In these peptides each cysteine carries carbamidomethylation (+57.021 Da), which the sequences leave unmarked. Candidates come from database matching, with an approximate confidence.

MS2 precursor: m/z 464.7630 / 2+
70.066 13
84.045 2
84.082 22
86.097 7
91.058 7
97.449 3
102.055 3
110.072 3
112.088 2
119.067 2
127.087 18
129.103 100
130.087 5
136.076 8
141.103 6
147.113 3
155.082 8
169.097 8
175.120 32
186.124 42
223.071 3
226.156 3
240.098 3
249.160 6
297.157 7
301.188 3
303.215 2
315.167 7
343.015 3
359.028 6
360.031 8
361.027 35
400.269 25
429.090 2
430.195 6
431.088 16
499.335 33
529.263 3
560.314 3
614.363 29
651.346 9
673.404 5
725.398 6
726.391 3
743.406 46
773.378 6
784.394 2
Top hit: GKEDVPKR - very high
Modifications: none; Formula: C39H69N13O13; Matched intensity: 51%; Backbone bonds with an ion: 6 of 7; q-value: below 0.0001; Protein match: Ankyrin-2 (Ank2, Q8C8R3); Measured neutral mass: 927.511 Da
Assignments: 70.066 immonium P, 84.045 immonium E-H2O, 84.082 immonium K-NH3, 102.055 immonium E, 112.088 immonium R-NH3, 169.097 b2-NH3, 175.120 y1, 186.124 b2, 226.156 internal PK, 297.157 b3-H2O, 303.215 y2, 315.167 b3, 400.269 y3, 430.195 b4, 499.335 y4, 529.263 b5, 614.363 y5, 725.398 y6-H2O, 743.406 y6

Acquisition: Source species: Mus musculus. Conditions of this sample: material: whole brain lysate immunoprecipitate; treatment: control IgG IP; extract: gel plug in-gel tryptic digest. Digestion enzyme: trypsin. Instrument | Q Exactive Plus.